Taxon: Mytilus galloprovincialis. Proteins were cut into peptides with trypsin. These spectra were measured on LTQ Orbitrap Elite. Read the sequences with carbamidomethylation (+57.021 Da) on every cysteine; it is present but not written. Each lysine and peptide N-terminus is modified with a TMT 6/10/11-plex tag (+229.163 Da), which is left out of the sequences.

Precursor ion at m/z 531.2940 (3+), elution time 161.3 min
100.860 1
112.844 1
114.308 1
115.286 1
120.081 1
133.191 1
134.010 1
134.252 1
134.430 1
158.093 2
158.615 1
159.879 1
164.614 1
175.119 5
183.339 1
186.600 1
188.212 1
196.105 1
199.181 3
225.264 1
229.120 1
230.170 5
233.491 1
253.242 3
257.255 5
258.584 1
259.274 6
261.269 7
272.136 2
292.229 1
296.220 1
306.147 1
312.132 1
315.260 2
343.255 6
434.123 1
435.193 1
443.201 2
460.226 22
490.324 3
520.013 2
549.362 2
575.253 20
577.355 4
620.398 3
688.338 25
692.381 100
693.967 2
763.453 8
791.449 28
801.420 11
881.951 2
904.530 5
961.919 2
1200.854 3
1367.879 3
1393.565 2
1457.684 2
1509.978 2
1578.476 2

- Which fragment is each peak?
  175.119 (y1) | 460.226 (y4) | 575.253 (y5) | 688.338 (y6) | 801.420 (y7) | 343.255 (b1) | 490.324 (b2) | 577.355 (b3) | 692.381 (b4) | 791.449 (b5) | 904.530 (b6) | 158.093 (y1-NH3) | 272.136 (y2-NH3) | 443.201 (y4-NH3) | 315.260 (a1) | 549.362 (a3) | 763.453 (a5) | 229.120 (internal ID) | 120.081 (Imm-F) | 230.170 (tag ion)

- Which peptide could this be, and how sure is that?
  LFSDVLIDNGNR (99%)

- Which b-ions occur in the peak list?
  b1, b2, b3, b4, b5 and b6.

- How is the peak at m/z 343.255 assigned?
  m/z 343.255 corresponds to b1, i.e. the first residue (L), charge 1+.

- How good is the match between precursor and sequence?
  Error in ppm: +2.1 (calculated m/z 531.2929).

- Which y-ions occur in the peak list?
  y1, y4, y5, y6 and y7.